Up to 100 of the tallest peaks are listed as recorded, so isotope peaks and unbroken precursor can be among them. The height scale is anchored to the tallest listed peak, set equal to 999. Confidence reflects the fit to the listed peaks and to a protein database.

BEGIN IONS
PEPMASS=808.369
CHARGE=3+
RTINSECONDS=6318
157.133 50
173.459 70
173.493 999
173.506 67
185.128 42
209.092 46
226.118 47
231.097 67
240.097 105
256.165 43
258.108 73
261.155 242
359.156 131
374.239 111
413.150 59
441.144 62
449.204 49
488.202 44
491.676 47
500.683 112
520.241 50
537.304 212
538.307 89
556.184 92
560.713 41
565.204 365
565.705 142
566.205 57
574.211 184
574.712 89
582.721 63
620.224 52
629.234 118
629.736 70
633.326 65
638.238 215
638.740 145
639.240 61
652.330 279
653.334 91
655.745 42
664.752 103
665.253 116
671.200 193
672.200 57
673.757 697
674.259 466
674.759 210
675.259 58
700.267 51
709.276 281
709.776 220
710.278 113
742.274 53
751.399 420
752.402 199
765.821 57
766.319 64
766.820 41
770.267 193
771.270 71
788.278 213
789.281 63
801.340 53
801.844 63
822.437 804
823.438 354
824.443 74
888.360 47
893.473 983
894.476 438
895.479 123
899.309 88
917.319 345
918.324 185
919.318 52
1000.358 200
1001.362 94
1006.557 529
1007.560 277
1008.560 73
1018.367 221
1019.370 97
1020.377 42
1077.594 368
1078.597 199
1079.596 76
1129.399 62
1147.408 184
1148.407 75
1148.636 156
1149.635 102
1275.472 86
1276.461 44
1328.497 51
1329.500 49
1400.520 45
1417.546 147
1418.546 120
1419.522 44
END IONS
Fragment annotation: y2 +NK (261.155), y3 +I (374.239), y4 +Y (537.304), y5 +D (652.330), y6 +V (751.399), y7 +A (822.437), y8 +A (893.473), y9 +L (1006.557), y10 +A (1077.594), y11 +A (1148.636), b7 (788.278), b8 +E (917.319), b9 +T (1018.367), b10 +E (1147.408), b11 +Q (1275.472), b13 +AA (1417.546), b2-H2O (209.092), b4-H2O (441.144), b6-H2O (671.200), b7-H2O (770.267), b8-H2O (899.309), b9-H2O (1000.358), b10-H2O (1129.399), b12-H2O (1328.497), b13-NH3 (1400.520), internal AL-CO (157.133), internal AL (185.128), internal ET (231.097), internal EQ-H2O (240.097), internal AAL (256.165), internal EQ (258.108), internal TEQ (359.156), internal AVDY (449.204), internal ETEQ (488.202), y4 iso1 (538.307), y5 iso1 (653.334), b6-H2O iso1 (672.200), y6 iso1 (752.402), b7-H2O iso1 (771.270), b7 iso1 (789.281), y7 iso1 (823.438), y7 iso2 (824.443), y8 iso1 (894.476), y8 iso2 (895.479), b8 iso1 (918.324), b9-H2O iso1 (1001.362), y9 iso1 (1007.560), y9 iso2 (1008.560), b9 iso1 (1019.370), b9 iso2 (1020.377), y10 iso1 (1078.597), y10 iso2 (1079.596), b10 iso1 (1148.407), y11 iso1 (1149.635), b12-H2O iso1 (1329.500), b13 iso1 (1418.546)
ID: EPAC(+58.01)DDVETEQAALAAVDYINK
Est. probability: 98%
Other possibilities: none found
Formula: C102H159N25O41S | Explained intensity: 62% | Observed mass: 2422.085 Da | Residues the ladder does not order: E1-V7, N21-K22

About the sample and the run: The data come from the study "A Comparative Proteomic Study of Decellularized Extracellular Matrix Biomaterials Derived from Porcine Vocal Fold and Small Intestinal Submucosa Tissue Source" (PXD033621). Source organism: Sus scrofa. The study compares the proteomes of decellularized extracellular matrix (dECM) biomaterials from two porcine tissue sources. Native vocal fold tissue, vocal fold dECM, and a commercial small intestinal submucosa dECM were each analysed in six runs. Vocal fold dECM made by NaCl lysis, nuclease and isopropanol washes, then cryomilling. Lysates run as a single stacking gel band, reduced with DTT, alkylated with iodoacetic acid, trypsin digested. Nano-LC C18 3 h gradient, Orbitrap Fusion, HCD top speed. Sample conditions: material: vocal fold; treatment: native (not decellularized). Digestion: trypsin. Mass spectrometer: Orbitrap Fusion.